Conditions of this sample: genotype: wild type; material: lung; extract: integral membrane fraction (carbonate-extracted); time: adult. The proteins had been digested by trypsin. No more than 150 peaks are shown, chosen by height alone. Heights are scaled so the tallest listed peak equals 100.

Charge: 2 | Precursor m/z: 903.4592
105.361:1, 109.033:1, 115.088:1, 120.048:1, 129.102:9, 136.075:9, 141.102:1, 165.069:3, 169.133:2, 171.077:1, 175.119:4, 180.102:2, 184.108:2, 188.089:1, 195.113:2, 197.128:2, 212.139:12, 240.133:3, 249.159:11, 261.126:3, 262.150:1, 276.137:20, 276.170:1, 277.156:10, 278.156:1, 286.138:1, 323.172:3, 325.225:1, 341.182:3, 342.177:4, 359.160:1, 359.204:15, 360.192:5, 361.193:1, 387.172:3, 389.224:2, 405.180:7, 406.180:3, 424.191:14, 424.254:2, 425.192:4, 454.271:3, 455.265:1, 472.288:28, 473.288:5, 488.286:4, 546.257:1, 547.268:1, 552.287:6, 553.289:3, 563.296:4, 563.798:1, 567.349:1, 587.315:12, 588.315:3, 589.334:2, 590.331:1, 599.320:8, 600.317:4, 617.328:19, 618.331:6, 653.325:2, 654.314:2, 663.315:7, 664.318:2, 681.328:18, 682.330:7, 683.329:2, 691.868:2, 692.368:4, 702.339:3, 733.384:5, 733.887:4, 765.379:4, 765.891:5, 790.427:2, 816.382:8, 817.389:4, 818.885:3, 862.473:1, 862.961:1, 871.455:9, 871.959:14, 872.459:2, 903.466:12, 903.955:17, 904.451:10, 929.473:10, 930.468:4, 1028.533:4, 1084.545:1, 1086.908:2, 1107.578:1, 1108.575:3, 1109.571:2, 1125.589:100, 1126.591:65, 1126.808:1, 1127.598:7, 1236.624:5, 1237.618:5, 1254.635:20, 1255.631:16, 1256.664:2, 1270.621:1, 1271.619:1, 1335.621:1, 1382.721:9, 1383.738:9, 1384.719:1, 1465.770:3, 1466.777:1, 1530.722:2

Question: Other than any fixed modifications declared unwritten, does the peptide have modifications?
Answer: Yes, the peptide has oxidation on M3.

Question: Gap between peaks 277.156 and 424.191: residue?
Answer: Measured gap 147.035 versus residue mass 147.035: a match to methionine (M) with oxidation.

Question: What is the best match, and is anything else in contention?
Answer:
- YLM[Oxidation]KEPVLNDDLPSR [99%]

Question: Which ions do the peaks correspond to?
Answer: 136.075 = imm. Y | 169.133 = int. PV-CO | 175.119 = y1 | 197.128 = int. PV | 249.159 = a2 | 261.126 = int. LM[Oxidation] | 262.150 = y2 | 276.137 = int. M[Oxidation]K | 277.156 = b2 | 342.177 = y3-NH3 | 359.204 = y3 | 360.192 = b3-CH4SO | 361.193 = b3-CH4SO M+1 | 387.172 = int. M[Oxidation]KE-H2O | 389.224 = int. LM[Oxidation]K | 405.180 = int. M[Oxidation]KE | 406.180 = int. M[Oxidation]KE M+1 | 424.191 = b3 | 424.254 = int. PVLN | 425.192 = b3 M+1 | 454.271 = y4-H2O | 455.265 = y4-NH3 | 472.288 = y4 | 473.288 = y4 M+1 | 488.286 = b4-CH4SO | 552.287 = b4 | 553.289 = b4 M+1 | 563.296 = y10 2+ | 563.798 = y10 2+ M+1 | 587.315 = y5 | 588.315 = y5 M+1 | 617.328 = b5-CH4SO | 618.331 = b5-CH4SO M+1 | 654.314 = int. PVLNDD | 663.315 = b5-H2O | 664.318 = b5-H2O M+1 | 681.328 = b5 | 682.330 = b5 M+1 | 683.329 = b5 M+2 | 691.868 = y12 2+ | 702.339 = y6 | 733.384 = y13-CH4SO 2+ | 733.887 = y13-CH4SO 2+ M+1 | 765.379 = y13 2+ | 816.382 = y7 | 817.389 = y7 M+1 | 871.455 = precursor-CH4SO 2+ | 871.959 = precursor-CH4SO 2+ M+1 | 872.459 = precursor-CH4SO 2+ M+2 | 929.473 = y8 | 930.468 = y8 M+1 | 1028.533 = y9 | 1107.578 = y10-H2O | 1108.575 = y10-NH3 | 1109.571 = y10-NH3 M+1 | 1125.589 = y10 | 1126.591 = y10 M+1 | 1127.598 = y10 M+2 | 1236.624 = y11-H2O | 1237.618 = y11-H2O M+1 | 1254.635 = y11 | 1255.631 = y11 M+1 | 1382.721 = y12 | 1465.770 = y13-CH4SO | 1466.777 = y13-CH4SO M+1